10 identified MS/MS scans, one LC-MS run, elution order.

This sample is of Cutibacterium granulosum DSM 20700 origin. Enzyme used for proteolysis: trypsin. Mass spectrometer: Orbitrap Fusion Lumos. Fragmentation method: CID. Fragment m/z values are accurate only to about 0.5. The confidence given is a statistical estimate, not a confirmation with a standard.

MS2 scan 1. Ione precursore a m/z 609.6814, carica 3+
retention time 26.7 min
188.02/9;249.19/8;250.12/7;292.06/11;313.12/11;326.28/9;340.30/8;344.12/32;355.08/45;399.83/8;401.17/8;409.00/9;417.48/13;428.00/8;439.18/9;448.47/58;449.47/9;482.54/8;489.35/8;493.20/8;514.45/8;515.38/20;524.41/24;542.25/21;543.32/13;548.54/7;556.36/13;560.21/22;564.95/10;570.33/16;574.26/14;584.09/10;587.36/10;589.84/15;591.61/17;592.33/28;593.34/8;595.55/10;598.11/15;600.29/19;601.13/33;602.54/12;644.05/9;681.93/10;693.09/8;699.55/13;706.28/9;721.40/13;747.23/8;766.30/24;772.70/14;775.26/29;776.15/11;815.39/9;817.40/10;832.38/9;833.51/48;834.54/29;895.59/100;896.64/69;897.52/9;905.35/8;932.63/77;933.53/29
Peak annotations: 895.59 y8, 932.63 b9, 896.64 y8 M+1, 448.47 y8(2+), 833.51 b8, 834.54 b8 M+1, 933.53 b9 M+1, 524.41 b6-H2O, 542.25 b6, 515.38 b10(2+), 570.33 y5, 699.55 y6, 417.48 b8(2+), 313.12 b3, 564.95 b11(2+), 399.83 y7(2+)
Rank 1: RVGGATYQVPVEVKPAR
Probability correct: 90%
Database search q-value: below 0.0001 | Observed mass: 1826.022 Da

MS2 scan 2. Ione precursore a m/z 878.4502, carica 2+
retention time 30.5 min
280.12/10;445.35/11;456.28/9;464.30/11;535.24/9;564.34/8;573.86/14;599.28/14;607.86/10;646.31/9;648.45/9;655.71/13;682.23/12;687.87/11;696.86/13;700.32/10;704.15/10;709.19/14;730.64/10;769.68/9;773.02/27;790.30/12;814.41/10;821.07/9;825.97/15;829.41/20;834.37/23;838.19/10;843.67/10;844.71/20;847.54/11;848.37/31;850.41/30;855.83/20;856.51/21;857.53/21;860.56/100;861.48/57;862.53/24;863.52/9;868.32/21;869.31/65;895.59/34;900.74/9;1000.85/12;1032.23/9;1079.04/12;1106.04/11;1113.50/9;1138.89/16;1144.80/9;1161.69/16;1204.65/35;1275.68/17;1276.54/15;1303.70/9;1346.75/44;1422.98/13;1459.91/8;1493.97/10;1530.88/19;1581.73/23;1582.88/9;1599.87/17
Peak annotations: 869.31 precursor-H2O(2+), 861.48 y9, 1346.75 y14-NH3, 1204.65 y12-NH3, 895.59 b9, 862.53 y9 M+1, 1581.73 b17, 1530.88 y16-NH3, 1275.68 y13-NH3, 1276.54 y13-NH3 M+1, 445.35 y5, 464.30 b5, 280.12 b3, 1582.88 b17 M+1, 535.24 b6, 564.34 a7
Rank 1: AHAIAAGFRPMGMAGAAR
Probability correct: 90%
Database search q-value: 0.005 | Observed mass: 1754.886 Da

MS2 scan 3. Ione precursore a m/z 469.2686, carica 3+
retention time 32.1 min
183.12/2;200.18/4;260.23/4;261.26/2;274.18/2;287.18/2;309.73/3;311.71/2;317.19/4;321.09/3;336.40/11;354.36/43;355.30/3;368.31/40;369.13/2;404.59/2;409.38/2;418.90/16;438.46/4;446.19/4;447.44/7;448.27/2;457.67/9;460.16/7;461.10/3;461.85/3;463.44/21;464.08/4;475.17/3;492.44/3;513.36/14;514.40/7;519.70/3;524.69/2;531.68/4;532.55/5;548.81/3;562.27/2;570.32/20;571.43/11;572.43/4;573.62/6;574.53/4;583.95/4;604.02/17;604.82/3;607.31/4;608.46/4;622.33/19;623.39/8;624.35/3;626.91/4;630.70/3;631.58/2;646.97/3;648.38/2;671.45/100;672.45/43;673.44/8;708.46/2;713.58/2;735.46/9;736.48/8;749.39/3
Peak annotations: 671.45 y7, 672.45 y7 M+1, 368.31 b6(2+), 463.44 precursor-H2O(3+), 570.32 y6, 622.33 b5, 604.02 y11(2+), 418.90 b7(2+), 513.36 y5, 336.40 y7(2+), 735.46 b6, 623.39 b5 M+1, 260.23 y2, 200.18 b2, 475.17 b4
Rank 1: KAQM(ox)FITGPGVIK
Probability correct: 99%
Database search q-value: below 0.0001 | Observed mass: 1404.784 Da

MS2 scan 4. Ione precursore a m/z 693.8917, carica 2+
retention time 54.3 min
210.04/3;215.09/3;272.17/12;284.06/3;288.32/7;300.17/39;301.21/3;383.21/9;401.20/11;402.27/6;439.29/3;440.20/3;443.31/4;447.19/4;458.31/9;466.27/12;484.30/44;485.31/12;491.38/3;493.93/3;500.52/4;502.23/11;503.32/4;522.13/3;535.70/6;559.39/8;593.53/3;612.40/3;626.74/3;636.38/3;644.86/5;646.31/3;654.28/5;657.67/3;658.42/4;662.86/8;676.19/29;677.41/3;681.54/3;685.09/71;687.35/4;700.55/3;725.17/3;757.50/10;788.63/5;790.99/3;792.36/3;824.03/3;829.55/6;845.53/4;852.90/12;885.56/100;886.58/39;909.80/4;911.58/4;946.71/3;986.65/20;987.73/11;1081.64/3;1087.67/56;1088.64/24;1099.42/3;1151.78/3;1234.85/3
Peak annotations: 885.56 y9, 685.09 precursor-H2O(2+), 1087.67 y11, 484.30 b4-H2O, 300.17 b2, 886.58 y9 M+1, 1088.64 y11 M+1, 986.65 y10 or b10, 485.31 b4-H2O M+1, 272.17 a2, 401.20 b3 or y3, 502.23 b4, 757.50 b7, 383.21 b3-H2O, 458.31 y4, 559.39 y5, 288.32 y2, 788.63 y8, 443.31 y9(2+), 687.35 y7, 911.58 b9-H2O, 503.32 b4 M+1, 1099.42 b11, 612.40 y6-H2O, 700.55 b6, 1081.64 b11-H2O
Rank 1: LWTTPTGATGILR
Probability correct: 99%
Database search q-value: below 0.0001 | Observed mass: 1385.769 Da

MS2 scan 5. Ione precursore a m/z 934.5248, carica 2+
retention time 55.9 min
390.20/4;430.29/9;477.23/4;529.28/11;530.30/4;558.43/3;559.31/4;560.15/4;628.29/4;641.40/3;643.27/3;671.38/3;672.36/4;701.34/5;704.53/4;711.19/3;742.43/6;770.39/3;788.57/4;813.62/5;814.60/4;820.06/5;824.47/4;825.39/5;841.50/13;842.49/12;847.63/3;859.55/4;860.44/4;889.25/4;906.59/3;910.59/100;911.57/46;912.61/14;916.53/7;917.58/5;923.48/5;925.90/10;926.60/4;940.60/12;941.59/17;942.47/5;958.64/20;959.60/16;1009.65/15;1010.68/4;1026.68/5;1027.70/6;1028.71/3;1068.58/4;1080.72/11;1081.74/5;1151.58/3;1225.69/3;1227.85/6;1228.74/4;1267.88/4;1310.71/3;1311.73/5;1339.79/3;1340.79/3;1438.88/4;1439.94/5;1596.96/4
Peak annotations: 910.59 y9, 911.57 y9 M+1, 958.64 b9, 941.59 b9-NH3, 1009.65 y10, 841.50 b8-H2O, 940.60 b9-H2O, 529.28 y5, 1080.72 y11, 925.90 precursor-H2O(2+), 430.29 y4, 1027.70 a10, 1227.85 y12, 942.47 b9-NH3 M+1, 813.62 y8, 1081.74 y11 M+1, 788.57 b7, 1010.68 y10 M+1, 1228.74 y12 M+1, 859.55 b8, 1438.88 b14, 530.30 y5 M+1, 641.40 b6, 1339.79 b13
Rank 1: VTVVNQFAVPQGVVGPTR
Probability correct: 90%
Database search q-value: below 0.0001 | Observed mass: 1867.035 Da

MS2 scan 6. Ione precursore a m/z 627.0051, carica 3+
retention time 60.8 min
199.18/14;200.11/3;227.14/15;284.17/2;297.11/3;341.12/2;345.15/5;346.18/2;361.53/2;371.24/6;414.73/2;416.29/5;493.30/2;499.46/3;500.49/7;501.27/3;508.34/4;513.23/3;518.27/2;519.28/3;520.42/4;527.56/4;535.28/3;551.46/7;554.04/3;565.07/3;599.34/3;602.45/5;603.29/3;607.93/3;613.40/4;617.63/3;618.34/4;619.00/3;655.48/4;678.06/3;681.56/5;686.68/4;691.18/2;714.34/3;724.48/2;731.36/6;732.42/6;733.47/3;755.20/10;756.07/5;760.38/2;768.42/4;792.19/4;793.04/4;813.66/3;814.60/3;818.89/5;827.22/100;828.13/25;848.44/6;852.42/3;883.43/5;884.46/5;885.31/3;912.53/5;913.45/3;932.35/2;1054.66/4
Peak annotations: 827.22 y15(2+), 227.14 b2, 199.18 a2, 755.20 y13(2+) or b14(2+), 613.40 b6-H2O, 499.46 y4, 518.27 b5, 284.17 b3
Rank 1: ILGSFLFTGDDVDKPVR
Probability correct: 99%
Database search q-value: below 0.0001 | Observed mass: 1877.993 Da

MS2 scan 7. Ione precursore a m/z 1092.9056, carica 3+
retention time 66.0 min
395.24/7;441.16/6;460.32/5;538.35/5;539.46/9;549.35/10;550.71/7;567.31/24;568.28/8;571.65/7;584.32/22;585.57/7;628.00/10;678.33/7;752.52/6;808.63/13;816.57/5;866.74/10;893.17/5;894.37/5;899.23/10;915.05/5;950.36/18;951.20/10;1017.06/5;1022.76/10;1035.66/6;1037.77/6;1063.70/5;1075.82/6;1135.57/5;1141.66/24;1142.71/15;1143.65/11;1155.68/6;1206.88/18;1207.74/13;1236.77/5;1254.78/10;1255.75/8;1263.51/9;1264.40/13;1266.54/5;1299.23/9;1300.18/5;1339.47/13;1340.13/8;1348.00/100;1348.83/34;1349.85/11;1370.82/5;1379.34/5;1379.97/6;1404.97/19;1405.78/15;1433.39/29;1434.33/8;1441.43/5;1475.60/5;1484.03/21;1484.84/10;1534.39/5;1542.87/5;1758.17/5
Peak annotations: 1141.66 y10, 567.31 b6-NH3, 584.32 b6, 950.36 y18(2+), 1142.71 y10 M+1, 1254.78 y11, 628.00 y11(2+) or y18-H2O(3+), 866.74 b9, 1263.51 y24(2+), 568.28 b6-NH3 M+1, 1255.75 y11 M+1, 395.24 b4-H2O, 678.33 y6, 571.65 y10(2+), 1155.68 y22(2+), 752.52 b8, 1135.57 b12-NH3, 1542.87 b31-H2O(2+), 1236.77 y11-H2O, 460.32 y4
Rank 1: VLVTGNPANTNALIAATNATDIPNDHFAALTR
Probability correct: 90%
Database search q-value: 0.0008 | Observed mass: 3275.695 Da

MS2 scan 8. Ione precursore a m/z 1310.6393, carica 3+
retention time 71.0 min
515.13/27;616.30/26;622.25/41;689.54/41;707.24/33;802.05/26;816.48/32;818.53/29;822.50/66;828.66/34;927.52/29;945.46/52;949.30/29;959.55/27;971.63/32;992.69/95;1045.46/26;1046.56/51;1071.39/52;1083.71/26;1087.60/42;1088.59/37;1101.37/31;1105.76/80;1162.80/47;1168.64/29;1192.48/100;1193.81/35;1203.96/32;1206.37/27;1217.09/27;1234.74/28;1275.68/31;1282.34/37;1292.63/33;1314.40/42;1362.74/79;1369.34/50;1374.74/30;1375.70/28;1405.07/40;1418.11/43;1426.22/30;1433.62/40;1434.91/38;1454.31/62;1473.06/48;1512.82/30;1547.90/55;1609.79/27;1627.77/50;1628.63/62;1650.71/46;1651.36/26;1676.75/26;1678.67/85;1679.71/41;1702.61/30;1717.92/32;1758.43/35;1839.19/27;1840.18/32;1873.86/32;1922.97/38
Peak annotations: 1192.48 y22(2+), 992.69 y10, 1678.67 y32(2+), 1105.76 y11, 1362.74 b14, 822.50 y8, 1547.90 b16, 1627.77 y31(2+), 1922.97 y18, 1234.74 y12, 1609.79 y15
Rank 1: SFGVALTSC(cam)TVPAAGKPTFDLAEDEMELGIGIHGEPGR
Probability correct: 90%
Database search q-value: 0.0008 | Observed mass: 3928.896 Da

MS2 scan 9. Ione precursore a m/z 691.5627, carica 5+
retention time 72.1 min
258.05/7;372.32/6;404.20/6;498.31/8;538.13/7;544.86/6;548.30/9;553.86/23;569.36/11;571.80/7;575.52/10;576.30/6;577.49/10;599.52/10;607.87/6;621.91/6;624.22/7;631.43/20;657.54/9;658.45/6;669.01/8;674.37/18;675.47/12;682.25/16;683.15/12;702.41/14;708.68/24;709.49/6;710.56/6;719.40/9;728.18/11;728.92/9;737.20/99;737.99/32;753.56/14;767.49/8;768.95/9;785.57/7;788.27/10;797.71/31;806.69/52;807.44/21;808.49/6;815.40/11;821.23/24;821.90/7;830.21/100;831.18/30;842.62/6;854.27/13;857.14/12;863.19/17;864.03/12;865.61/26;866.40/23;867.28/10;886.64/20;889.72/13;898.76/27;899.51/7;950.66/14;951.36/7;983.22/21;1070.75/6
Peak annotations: 830.21 y15(2+), 737.20 y14(2+), 806.69 b17(2+), 797.71 b17-H2O(2+) or y7-H2O, 898.76 b19(2+), 865.61 y16(2+), 708.68 y13(2+), 863.19 b18(2+), 950.66 y18(2+), 889.72 y26(3+) or b19-H2O(2+), 815.40 y7, 788.27 b8, 548.30 b11(2+), 372.32 b4, 1070.75 b22(2+)
Rank 1: TAAQSLTDAVHDGSTVGIAWGTTLDAVAHHIIPK
Probability correct: 90%
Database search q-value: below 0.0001 | Observed mass: 3452.777 Da

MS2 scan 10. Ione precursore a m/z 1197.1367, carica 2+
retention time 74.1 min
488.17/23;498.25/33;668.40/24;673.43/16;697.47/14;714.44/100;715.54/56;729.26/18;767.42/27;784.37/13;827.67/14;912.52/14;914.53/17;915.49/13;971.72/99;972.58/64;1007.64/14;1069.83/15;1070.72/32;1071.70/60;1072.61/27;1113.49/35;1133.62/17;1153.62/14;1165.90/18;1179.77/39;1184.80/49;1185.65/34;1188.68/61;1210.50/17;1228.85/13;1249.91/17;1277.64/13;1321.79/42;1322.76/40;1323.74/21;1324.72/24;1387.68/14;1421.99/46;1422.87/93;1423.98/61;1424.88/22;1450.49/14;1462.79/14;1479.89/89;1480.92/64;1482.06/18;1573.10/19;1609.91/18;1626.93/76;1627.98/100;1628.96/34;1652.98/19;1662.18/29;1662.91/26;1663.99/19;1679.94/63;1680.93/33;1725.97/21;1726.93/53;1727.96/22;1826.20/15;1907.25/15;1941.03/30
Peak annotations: 714.44 y6, 971.72 y9, 1422.87 y13, 1479.89 y14, 1626.93 y15, 1480.92 y14 M+1, 972.58 y9 M+1, 1679.94 b16, 1423.98 y13 M+1, 715.54 y6 M+1, 1184.80 y11, 1321.79 y12, 1322.76 y12 M+1, 1113.49 y20(2+), 1185.65 y11 M+1, 1680.93 b16 M+1, 1070.72 y10, 1072.61 b10, 767.42 b7, 1662.91 b16-NH3, 668.40 b6, 1725.97 y16, 1323.74 b12, 1663.99 b16-NH3 M+1, 1609.91 y15-NH3, 914.53 b8 or y8, 697.47 y6-NH3, 827.67 y7, 1462.79 b14-NH3
Rank 1: APWVDVVFGTHNVGSLPELLSR
Probability correct: 99%
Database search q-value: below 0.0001 | Observed mass: 2392.259 Da